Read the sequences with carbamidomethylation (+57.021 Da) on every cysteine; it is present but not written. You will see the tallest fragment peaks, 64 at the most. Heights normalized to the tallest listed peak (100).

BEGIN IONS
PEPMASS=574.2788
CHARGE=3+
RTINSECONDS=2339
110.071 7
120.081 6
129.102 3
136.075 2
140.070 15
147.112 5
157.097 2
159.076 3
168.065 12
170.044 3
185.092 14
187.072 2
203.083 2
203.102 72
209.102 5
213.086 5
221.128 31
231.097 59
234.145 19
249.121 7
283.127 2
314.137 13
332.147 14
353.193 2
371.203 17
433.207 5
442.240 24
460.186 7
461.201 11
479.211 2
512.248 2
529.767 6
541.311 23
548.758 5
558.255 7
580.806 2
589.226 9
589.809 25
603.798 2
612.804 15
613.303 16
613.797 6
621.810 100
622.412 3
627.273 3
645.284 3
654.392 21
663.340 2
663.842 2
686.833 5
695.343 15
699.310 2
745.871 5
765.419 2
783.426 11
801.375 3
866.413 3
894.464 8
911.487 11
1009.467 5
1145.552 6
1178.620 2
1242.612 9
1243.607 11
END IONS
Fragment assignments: 147.112 [y_1 +K], 234.145 [y_2 +S], 371.203 [y_3 +H], 442.240 [y_4 +A], 541.311 [y_5 +V], 654.392 [y_6 +L], 911.487 [y_8 +QE], 529.767 [y_9^2+ +M(ox)], 1145.552 [y_10 +S], 1242.612 [y_11 +P], 621.810 [y_11^2+], 695.343 [y_12^2+ +F], 745.871 [y_13^2+ +T], 231.097 [b_2 +TE], 332.147 [b_3 +T], 479.211 [b_4 +F], 129.102 [y_1-H2O], 353.193 [y_3-H2O], 765.419 [y_7-H2O], 894.464 [y_8-NH3], 1178.620 [y_11-CH4SO], 589.809 [y_11-CH4SO^2+], 612.804 [y_11-H2O^2+], 663.340 [y_12-CH4SO^2+], 686.833 [y_12-NH3^2+], 213.086 [b_2-H2O], 314.137 [b_3-H2O], 461.201 [b_4-H2O], 558.255 [b_5-H2O], 645.284 [b_6-H2O], 203.102 [a_2], 157.097 [int. PS-CO], 185.092 [int. PS], 209.102 [int. AH], 221.128 [int. TF-CO], 249.121 [int. TF], 433.207 [int. TFPS], 460.186 [int. PSM(ox)Q], 589.226 [int. PSM(ox)QE], 110.071 [immonium H], 120.081 [immonium F], 613.303 [y_11-H2O^2+ 13C], 663.842 [y_12-CH4SO^2+ 13C], 1243.607 [y_11 13C]
Match: TETFPSM(ox)QELVAHSK (99%)
Formula: C74H117N19O26S
Calculated monoisotopic mass: 1719.8138 Da
Precursor error: +0.5 ppm
Explained intensity: 88%
Source protein: Zinc finger protein 414 (ZNF414, Q96IQ9)
Residues: 153-167
Organism: Homo sapiens
Observed mass: 1719.815 Da
Residues the ladder does not order: T1-E2, Q8-E9

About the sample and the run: The biological source of the sample is Homo sapiens. How were the ions fragmented? By HCD.